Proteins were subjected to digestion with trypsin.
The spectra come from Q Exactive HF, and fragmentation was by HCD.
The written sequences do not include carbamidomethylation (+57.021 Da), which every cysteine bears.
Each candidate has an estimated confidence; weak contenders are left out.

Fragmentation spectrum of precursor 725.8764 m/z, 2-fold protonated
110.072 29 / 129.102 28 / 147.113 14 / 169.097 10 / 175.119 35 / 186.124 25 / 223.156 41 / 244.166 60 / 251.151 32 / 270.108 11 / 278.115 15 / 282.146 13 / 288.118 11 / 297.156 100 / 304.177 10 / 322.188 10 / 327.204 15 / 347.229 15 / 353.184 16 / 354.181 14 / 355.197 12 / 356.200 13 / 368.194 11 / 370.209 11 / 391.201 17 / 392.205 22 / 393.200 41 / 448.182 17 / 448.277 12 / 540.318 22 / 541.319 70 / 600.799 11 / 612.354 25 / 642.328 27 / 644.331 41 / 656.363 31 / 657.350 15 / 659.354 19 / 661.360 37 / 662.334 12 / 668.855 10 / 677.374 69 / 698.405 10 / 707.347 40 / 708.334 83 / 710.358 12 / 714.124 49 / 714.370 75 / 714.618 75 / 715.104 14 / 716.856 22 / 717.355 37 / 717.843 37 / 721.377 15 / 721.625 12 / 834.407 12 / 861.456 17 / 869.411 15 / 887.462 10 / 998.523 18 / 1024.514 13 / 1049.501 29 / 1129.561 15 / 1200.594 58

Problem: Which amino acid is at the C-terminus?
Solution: The residue is lysine (K).

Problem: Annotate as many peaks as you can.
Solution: 147.113 (y1); 244.166 (y2); 698.405 (y6); 861.456 (y7); 998.523 (y8); 1129.561 (y9); 1200.594 (y10); 600.799 (y10^2); 657.350 (y11^2); 251.151 (b2); 322.188 (b3); 129.102 (y1-H2O); 304.177 (b3-H2O); 223.156 (a2); 717.355 (prec-NH3^2); 110.072 (immonium H)

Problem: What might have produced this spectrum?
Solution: HIAMHYSNPRPK
Match confidence: very high

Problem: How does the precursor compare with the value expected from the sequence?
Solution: The calculated value is m/z 725.8722, and the resulting error is +5.7 ppm.

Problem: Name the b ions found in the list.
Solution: b2 and b3.

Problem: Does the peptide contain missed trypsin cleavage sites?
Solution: Missed cleavages: none.

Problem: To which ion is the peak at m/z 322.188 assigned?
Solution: The identity of the m/z 322.188 peak is b3: the first 3 residues (HIA), charge 1+.